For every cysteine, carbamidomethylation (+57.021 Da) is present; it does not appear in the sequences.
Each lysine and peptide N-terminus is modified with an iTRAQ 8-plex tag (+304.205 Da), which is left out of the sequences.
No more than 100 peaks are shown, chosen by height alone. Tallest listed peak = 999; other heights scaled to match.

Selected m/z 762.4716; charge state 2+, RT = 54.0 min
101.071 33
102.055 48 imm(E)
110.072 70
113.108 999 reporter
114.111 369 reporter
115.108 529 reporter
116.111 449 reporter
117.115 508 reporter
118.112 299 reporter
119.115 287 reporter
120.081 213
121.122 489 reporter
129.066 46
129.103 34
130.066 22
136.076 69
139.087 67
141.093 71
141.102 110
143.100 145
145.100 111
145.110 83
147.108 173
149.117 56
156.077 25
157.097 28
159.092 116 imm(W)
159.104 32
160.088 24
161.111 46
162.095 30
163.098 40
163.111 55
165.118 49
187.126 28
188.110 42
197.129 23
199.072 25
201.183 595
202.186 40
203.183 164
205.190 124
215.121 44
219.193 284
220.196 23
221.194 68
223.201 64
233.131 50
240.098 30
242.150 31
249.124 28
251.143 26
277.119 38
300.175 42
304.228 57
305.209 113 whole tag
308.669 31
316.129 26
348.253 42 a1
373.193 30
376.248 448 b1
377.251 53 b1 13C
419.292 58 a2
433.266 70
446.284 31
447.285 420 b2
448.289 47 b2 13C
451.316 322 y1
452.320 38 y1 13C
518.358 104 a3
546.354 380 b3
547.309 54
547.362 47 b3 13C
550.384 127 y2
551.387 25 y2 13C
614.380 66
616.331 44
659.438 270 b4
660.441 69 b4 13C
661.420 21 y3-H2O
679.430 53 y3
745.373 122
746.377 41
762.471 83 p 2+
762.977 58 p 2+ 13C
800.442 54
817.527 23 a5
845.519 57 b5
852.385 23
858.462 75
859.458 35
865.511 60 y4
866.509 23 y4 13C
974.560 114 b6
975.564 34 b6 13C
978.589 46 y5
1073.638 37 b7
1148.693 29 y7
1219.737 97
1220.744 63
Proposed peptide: AAVLWEVK
Confidence in the match: very high, 99%
Not ruled out: none
Chemical formula: C58[13C]14H118N16[15N]2O17; Precursor error: -3.0 ppm; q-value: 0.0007; Organism: Homo sapiens; Residues the ladder does not order: none

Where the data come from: The biological material was derived from Homo sapiens. The sample: material: uterosacral ligament connective tissue. The proteins had been digested by trypsin. MS/MS acquired on Q Exactive.